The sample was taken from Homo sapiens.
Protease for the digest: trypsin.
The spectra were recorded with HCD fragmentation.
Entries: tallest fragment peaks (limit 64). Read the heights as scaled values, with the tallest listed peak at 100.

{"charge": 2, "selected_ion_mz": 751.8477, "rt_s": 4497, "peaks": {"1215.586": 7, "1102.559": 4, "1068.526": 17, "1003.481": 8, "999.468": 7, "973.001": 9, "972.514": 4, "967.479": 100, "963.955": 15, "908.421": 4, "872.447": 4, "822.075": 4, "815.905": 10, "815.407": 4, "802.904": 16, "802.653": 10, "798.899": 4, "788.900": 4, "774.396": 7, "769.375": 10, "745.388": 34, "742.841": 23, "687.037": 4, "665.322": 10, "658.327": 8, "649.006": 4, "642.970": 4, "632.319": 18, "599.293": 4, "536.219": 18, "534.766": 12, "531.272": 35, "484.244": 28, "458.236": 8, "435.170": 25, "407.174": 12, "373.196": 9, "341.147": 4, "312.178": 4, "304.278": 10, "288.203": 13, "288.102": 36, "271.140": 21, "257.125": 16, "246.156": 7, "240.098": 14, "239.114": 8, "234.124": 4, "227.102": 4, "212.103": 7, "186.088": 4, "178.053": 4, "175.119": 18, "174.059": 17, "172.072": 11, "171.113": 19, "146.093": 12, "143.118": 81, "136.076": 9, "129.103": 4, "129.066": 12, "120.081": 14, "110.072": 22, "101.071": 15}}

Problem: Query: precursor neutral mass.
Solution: By the relation M = (m/z − 1.00728) × 2, M is 1501.681 Da.

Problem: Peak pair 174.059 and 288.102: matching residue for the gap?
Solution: The gap equals 114.043 and corresponds to asparagine (N), which has a residue mass of 114.043.

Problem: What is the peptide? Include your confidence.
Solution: (ac)-MNFTPTHTPVC(cam)R (high)

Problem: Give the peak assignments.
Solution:
m/z 967.48: y8
m/z 288.10: b2
m/z 531.27: y4
m/z 484.24: y8^2
m/z 435.17: b3
m/z 742.84: parent-18^2
m/z 110.07: imm. H
m/z 175.12: y1
m/z 632.32: y5
m/z 536.22: b4
m/z 1068.53: y9
m/z 174.06: b1
m/z 120.08: imm. F
m/z 534.77: y9^2
m/z 407.17: a3
m/z 769.38: y6
m/z 665.32: y11^2
m/z 239.11: int TH
m/z 1215.59: y10
m/z 599.29: y10-18^2

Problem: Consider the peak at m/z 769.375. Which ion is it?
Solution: The signal at m/z 769.375 is annotated y6: the last 6 residues (HTPVCR), charge 1+.

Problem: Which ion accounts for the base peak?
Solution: At m/z 967.479: y8, corresponding to the last 8 residues (PTHTPVCR), charge 1+.

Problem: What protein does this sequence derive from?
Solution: Coiled-coil domain-containing protein 77 (CCDC77, Q9BR77), residues 1 to 12.